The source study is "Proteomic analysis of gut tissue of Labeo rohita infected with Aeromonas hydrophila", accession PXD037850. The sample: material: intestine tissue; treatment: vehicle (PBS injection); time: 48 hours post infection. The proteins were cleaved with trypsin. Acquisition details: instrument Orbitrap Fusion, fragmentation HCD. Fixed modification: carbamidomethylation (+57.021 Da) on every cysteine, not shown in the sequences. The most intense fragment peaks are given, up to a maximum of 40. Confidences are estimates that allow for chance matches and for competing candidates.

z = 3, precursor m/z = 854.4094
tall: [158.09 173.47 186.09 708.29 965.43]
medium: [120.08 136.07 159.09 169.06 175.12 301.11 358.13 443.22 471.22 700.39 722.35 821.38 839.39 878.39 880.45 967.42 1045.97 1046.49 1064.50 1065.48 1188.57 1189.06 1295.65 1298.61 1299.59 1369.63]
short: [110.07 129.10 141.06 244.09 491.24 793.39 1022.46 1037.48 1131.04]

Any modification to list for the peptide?
Modifications to report: none.

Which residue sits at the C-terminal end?
Lysine (K)

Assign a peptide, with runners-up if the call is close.
NADGIWEVHGIASFVSGLGCNTEK - near certain

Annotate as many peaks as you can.
965.43 y9; 708.29 y6; 158.09 a2; 186.09 b2; 878.39 y8; 120.08 Imm-F; 1046.49 y10-18; 1189.06 y22^2+ 13C; 1064.50 y10; 443.22 a5; 159.09 Imm-W; 358.13 b4; 471.22 b5; 1298.61 y12; 1369.63 y13; 169.06 b2-17; 1188.57 y22^2+; 821.38 y7; 301.11 b3; 244.09 internal-ADG; 1131.04 y21^2+; 491.24 y4; 1037.48 y19-17^2+; 129.10 y1-18; 110.07 Imm-H; 1022.46 b9